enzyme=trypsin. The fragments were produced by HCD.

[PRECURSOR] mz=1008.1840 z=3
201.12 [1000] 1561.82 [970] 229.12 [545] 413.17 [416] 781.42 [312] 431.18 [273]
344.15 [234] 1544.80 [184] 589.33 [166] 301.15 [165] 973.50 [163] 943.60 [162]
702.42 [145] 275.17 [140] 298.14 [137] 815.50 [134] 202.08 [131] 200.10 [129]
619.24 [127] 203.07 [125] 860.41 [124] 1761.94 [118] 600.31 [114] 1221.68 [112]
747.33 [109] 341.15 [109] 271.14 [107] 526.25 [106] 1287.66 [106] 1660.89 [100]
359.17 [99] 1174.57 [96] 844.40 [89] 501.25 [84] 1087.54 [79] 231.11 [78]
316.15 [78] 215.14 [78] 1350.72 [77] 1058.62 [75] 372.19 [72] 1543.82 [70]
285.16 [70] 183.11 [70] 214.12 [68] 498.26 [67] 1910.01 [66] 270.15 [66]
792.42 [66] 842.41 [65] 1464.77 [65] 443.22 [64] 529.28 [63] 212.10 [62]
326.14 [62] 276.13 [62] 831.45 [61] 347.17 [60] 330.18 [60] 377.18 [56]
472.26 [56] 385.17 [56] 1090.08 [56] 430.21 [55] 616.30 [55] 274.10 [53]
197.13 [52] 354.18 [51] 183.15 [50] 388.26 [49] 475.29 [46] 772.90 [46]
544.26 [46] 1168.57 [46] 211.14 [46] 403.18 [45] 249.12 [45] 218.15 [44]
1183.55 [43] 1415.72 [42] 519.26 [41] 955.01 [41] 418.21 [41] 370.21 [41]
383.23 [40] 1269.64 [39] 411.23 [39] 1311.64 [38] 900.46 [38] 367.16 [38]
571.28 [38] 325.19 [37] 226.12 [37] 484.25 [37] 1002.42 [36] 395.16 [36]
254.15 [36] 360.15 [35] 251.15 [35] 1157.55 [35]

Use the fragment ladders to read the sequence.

For precursor m/z 1008.1840 and charge 3+: neutral mass 3021.530 Da.

Stepping through the y ions from the C-terminus, beginning from water plus a proton (19.018):
y2 218.15: +199.13 = perhaps A + K (order unknown)
y3 275.17: +57.02 = G
y4 388.26: +113.09 = L/I
y5 475.29: +87.03 = S
y6 589.33: +114.04 = N
y7 702.42: +113.09 = L/I
y8 815.50: +113.08 = L/I
y9 943.60: +128.10 = K
y10 1058.62: +115.02 = D
y11 1221.68: +163.06 = Y
y12 1350.72: +129.04 = E
y13 1464.77: +114.05 = N
y14 1561.82: +97.05 = P
y15 1660.89: +99.07 = V
y16 1761.94: +101.05 = T
Intact peptide (MH+) less the final y ion: 1260.60 = a gap (residues unknown)

Start at 1.007 (a proton) and follow the b series from the N-terminus:
b2 229.12: +228.11 = perhaps D + L/I, or E + V, or M + P (order unknown)
b3 344.15: +115.03 = D
b4 431.18: +87.03 = S
b5 544.26: +113.08 = L/I
b 844.40: +300.14 = perhaps H + Y, or N + W (order unknown)

The complement of y 1761.94 lies 417.20 from b 844.40: a gap (residues unknown)

The steps fix <228.11>DSL<300.14><417.20>TVPNEYDKLLNSLG<199.13>, where a mass stands for residues that they leave open. Read L as L or I.

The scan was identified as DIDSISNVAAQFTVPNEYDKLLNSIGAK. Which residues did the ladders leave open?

228.11 = DI (calculated 228.111)
300.14 = SNV (calculated 300.143)
417.20 = AAQF (calculated 417.201)
199.13 = AK (calculated 199.132)
The whole peptide comes to 3021.529 Da, against 3021.530 measured.

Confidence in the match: 0.99
Labelled peaks: 218.15 y2, 275.17 y3, 388.26 y4, 475.29 y5, 589.33 y6, 702.42 y7, 815.50 y8, 943.60 y9, 1058.62 y10, 1221.68 y11, 1350.72 y12, 1464.77 y13, 1561.82 y14, 781.42 y14^2+, 1660.89 y15, 1761.94 y16, 955.01 y17^2+, 1090.08 y20^2+, 229.12 b2, 344.15 b3, 431.18 b4, 544.26 b5, 844.40 b8, 1543.82 y14-H2O, 1544.80 y14-NH3, 772.90 y14-NH3^2+, 326.14 b3-H2O, 413.17 b4-H2O, 526.25 b5-H2O, 201.12 a2, 316.15 a3, 403.18 a4, 197.13 VP internal, 200.10 AQ internal, 202.08 SN internal, 203.07 DS internal, 212.10 PN internal, 214.12 NV internal, 231.11 FT-H2O internal, 249.12 FT internal, 271.14 AAQ internal, 276.13 QF internal, 285.16 NVA internal, 301.15 SNV internal, 341.15 PNE internal, 347.17 AQF internal, 359.17 QFT-H2O internal, 370.21 VAAQ internal, 372.19 SNVA internal, 377.18 QFT internal, 418.21 AAQF internal, 619.24 PNEYD internal, 747.33 PNEYDK internal